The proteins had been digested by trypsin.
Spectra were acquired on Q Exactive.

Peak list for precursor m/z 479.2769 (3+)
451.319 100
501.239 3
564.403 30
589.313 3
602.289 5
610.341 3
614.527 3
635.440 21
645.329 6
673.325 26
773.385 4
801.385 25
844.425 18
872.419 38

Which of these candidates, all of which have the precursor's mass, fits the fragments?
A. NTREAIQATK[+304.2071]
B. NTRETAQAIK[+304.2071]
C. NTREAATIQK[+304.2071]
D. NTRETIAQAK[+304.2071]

Answer B: NTRETAQAIK[+304.2071]. A count of matched b and y ions gives 2 for A, 8 for B, 2 for C and 3 for D.

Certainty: 99%
Peak annotations:
- y1, 451.32
- b4, 501.24
- y2, 564.40
- b5, 602.29
- y3, 635.44
- a6, 645.33
- b6, 673.33
- a7, 773.39
- b7, 801.39
- a8, 844.43
- b8, 872.42